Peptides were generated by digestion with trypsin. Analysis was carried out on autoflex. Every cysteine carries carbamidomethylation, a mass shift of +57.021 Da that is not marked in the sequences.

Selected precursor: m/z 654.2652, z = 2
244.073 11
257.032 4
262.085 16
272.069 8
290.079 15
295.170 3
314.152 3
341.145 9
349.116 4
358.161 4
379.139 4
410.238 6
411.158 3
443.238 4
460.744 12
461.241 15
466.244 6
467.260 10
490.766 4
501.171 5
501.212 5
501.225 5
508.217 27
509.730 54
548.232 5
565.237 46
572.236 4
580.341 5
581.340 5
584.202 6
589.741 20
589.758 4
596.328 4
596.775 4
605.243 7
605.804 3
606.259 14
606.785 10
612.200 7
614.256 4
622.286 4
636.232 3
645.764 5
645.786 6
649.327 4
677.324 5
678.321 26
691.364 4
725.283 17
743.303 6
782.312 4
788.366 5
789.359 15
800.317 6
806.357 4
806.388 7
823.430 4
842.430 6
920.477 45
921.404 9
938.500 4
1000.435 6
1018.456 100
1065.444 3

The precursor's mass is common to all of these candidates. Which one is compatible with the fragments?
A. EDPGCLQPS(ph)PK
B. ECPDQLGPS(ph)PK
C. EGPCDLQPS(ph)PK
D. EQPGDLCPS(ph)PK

ECPDQLGPS(ph)PK, candidate B. b and y ions matched to peaks: 4 for A, 12 for B, 4 for C and 4 for D.

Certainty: very high
Peak annotations:
1018.456 y9
509.730 y9^2
565.237 y5
920.477 y9-98
508.217 y4
678.321 y6
589.741 y10^2
725.283 b6-18
262.085 a2
789.359 y7-17
290.079 b2
460.744 y9-98^2
467.260 y5-98
921.404 y8
341.145 PDQ internal
272.069 b2-18
612.200 b5-18
806.388 y7
410.238 y4-98
743.303 b6
1000.435 y9-18
800.317 b7
788.366 y7-18
501.225 y9-17^2
645.764 precursor-17^2
501.171 CPDQ internal
580.341 y6-98
823.430 y8-98
782.312 b7-18
411.158 y3